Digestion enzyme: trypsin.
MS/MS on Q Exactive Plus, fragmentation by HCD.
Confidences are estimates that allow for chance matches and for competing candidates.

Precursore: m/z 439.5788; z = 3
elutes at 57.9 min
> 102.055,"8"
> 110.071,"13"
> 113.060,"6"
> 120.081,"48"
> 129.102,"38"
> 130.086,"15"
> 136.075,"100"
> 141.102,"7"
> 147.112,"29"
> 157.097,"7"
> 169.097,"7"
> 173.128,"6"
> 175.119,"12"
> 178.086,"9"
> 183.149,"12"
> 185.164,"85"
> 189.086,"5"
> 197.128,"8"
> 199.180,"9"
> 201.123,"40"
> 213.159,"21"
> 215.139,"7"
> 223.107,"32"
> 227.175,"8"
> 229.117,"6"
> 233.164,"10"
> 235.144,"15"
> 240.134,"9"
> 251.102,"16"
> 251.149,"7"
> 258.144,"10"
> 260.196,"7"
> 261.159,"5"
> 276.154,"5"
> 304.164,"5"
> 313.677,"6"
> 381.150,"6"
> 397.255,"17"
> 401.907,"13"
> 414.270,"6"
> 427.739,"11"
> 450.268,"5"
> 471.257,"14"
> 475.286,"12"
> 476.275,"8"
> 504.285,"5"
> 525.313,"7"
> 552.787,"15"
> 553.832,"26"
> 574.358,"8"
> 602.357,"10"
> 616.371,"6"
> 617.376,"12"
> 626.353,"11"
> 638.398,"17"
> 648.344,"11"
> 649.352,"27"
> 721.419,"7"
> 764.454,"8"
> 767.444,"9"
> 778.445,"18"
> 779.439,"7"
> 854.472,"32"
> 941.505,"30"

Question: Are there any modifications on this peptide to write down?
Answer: The answer is no.

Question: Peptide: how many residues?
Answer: The peptide has 11 residues.

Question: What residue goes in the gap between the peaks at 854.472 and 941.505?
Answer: The interval measures 87.033 and matches serine (S), residue mass 87.032.

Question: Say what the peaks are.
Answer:
immonium E: 102.055
immonium H: 110.071
y1-H2O: 129.102
y1-NH3: 130.086
immonium Y: 136.075
y1: 147.112
a2: 185.164
b2: 213.159
internal YS-CO: 223.107
internal YS: 251.102
internal HL: 251.149
y2: 260.196
y3: 397.255
y7^2: 427.739
y8^2: 471.257
y4: 525.313
y9^2: 552.787
y5: 638.398
y6: 767.444
y7: 854.472
y8: 941.505

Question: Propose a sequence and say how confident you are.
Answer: LVYSSELQHLK [99%]